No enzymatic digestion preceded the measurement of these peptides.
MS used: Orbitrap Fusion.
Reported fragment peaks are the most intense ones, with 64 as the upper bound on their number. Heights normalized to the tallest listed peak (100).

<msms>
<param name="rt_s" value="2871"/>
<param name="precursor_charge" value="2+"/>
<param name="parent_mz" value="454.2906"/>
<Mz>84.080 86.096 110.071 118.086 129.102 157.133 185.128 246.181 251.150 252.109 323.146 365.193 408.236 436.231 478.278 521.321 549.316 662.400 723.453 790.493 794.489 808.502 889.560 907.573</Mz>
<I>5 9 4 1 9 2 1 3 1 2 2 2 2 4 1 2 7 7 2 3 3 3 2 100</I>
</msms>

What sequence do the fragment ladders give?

The 2+ precursor at m/z 454.2906 corresponds to a neutral mass of 906.567 Da.

From the C-terminus, the y series, with water plus one proton (19.018) as its origin:
y1 118.086: +99.068 = V
y2 246.181: +128.095 = K
y 723.453: +477.272 = a stretch that the mass alone does not identify
y 794.489: +71.036 = A
Intact peptide (MH+) less the final y ion: 113.08 = L/I

Reading from the N-terminal end, the b series starts at a proton (1.007):
b2 185.128: +184.121 = a mass that would fit A + L/I
b4 436.231: +251.103 = a mass that would fit H + N
b5 549.316: +113.085 = L/I
b6 662.400: +113.084 = L/I
b7 790.493: +128.093 = K
From the final b ion to the whole peptide (MH+ minus water): 99.07 = V

Reading, N- to C-terminus: LA(251.103 Da)LLKV (unresolved stretches are given as masses). L is written for L/I.

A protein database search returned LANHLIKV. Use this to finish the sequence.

Gap 251.103 -> NH (251.102)
Calculated mass 906.565 Da; observed 906.567 Da.

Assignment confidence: near certain
Identified fragments: 118.09 [y1 +V]; 246.18 [y2 +K]; 723.45 [y6]; 794.49 [y7 +A]; 185.13 [b2 +LA]; 436.23 [b4 +NH]; 549.32 [b5 +L]; 662.40 [b6 +I]; 790.49 [b7 +K]; 157.13 [a2]; 408.24 [a4]; 521.32 [a5]; 907.57 [precursor]; 323.15 [int(ANH)]; 365.19 [int(NHL)]; 478.28 [int(NHLI)]; 84.08 [imm. K-NH3]; 86.10 [imm. L/I]; 110.07 [imm. H]